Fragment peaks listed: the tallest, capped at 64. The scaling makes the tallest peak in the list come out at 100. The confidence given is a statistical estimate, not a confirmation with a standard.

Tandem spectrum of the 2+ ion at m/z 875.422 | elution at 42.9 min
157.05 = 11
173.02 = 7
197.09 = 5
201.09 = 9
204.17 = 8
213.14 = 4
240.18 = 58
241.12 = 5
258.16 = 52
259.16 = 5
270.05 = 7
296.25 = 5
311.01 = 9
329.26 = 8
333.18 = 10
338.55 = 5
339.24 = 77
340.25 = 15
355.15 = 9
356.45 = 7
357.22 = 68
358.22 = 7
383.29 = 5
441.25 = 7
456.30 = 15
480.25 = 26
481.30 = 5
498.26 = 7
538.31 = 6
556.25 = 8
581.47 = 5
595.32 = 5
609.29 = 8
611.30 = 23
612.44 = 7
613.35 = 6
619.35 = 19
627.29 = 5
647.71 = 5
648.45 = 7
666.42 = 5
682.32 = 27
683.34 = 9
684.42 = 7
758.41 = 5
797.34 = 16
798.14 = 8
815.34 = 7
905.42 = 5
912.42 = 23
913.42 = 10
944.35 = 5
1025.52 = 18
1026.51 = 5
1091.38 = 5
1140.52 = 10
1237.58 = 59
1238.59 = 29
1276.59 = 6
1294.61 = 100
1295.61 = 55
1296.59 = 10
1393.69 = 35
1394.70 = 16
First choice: [Carbamyl]-ITVVGPDIDDAMFEGK (prob. 0.85)
Modified residues: carbamylation on the N-terminus | Formula: C76H120N18O27S | Monoisotopic mass: 1748.8291 Da | Backbone bonds with an ion: 14 of 15 | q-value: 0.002 | Observed mass: 1748.829 Da
Ions assigned:
204.17  y2
333.18  y3
480.25  y4
611.30  y5
682.32  y6
797.34  y7
912.42  y8
1025.52  y9
1140.52  y10
1237.58  y11
619.35  y11^2
1294.61  y12
647.71  y12^2
1393.69  y13
157.05  b1
258.16  b2
357.22  b3
456.30  b4
1276.59  y12-H2O
240.18  b2-H2O
339.24  b3-H2O
329.26  a3
358.22  b3 M+1
481.30  y4 M+1
612.44  y5 M+1
683.34  y6 M+1
798.14  y7 M+1
913.42  y8 M+1
1026.51  y9 M+1
1238.59  y11 M+1
1295.61  y12 M+1
1394.70  y13 M+1

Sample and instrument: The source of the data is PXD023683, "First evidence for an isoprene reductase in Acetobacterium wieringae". Experimental condition: organism: enrichment culture (Acetobacterium wieringae and Comamonas sp.); material: cells; medium: H2/bicarbonate minimal medium; treatment: isoprene; time: 10 days. Peptides were produced with trypsin as the protease. Note that the data were acquired on Orbitrap Fusion Lumos with HCD fragmentation. Fragment tolerance: 0.5 m/z.